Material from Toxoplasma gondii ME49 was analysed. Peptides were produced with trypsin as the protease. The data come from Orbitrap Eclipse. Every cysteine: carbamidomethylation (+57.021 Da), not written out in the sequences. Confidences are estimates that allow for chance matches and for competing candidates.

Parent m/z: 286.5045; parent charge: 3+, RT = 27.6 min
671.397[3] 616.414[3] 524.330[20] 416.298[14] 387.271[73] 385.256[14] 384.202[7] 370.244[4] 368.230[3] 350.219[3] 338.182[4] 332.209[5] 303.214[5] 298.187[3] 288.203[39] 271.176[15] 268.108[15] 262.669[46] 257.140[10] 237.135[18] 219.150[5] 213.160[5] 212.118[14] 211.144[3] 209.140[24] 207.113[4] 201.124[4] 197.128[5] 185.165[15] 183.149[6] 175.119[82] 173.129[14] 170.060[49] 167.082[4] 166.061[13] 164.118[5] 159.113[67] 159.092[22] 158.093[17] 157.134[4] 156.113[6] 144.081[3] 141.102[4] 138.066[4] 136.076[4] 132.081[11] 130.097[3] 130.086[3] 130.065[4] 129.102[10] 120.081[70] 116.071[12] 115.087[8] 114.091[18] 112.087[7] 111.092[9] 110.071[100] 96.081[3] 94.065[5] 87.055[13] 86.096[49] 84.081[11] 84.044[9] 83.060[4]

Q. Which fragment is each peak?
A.
86.096 → imm(L/I)
110.071 → imm(H)
112.087 → imm(R-NH3)
120.081 → imm(F)
158.093 → y1-NH3
159.113 → a2
175.119 → y1
185.165 → VI-CO internal
209.140 → HV-CO internal
213.160 → VI internal
237.135 → HV internal
262.669 → y4²⁺
271.176 → y2-NH3
288.203 → y2
350.219 → HVI internal
370.244 → y3-NH3
384.202 → VFH internal
387.271 → y3
524.330 → y4
671.397 → y5

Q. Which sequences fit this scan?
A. SVFHVIR [99%]